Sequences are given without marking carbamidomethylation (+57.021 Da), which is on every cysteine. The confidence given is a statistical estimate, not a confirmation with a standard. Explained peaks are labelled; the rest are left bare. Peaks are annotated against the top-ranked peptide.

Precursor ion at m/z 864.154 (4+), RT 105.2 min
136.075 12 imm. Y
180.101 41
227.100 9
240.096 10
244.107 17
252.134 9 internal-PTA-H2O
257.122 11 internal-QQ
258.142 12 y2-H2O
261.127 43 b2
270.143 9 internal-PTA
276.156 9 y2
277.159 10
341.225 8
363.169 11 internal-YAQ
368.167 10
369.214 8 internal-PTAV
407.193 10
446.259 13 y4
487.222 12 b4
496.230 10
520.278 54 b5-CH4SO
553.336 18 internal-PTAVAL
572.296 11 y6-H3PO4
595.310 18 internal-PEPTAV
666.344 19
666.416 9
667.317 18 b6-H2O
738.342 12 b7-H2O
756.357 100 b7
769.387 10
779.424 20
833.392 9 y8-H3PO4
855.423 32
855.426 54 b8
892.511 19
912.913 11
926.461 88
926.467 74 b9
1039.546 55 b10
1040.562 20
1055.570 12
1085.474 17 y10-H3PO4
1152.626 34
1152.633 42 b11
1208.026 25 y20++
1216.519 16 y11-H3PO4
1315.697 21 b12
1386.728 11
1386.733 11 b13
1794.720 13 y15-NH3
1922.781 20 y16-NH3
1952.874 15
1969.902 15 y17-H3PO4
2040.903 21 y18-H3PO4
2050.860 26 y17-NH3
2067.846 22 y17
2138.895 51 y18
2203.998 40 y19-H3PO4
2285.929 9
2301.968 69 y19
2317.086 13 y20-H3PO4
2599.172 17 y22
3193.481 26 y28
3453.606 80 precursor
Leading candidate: LM[Oxidation]PEPTAVALLYAQQQQQLMHDNM[Oxidation]GS[Phospho]GIEK
Probability correct: 0.98
Calculated mass: 3452.5816 Da; Bonds covered: 11 of 29; Residues the ladder does not order: L1-M2, P3-E4, P5-A7, Q14-S26, G27-I28, E29-K30

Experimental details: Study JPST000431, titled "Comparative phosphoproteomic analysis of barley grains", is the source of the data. Conditions of this sample: organism: Hordeum vulgare; material: seed embryo; extract: phosphopeptide enrichment (HAMMOC). Enzyme: trypsin. Measurements were performed with TripleTOF 5600 as the instrument.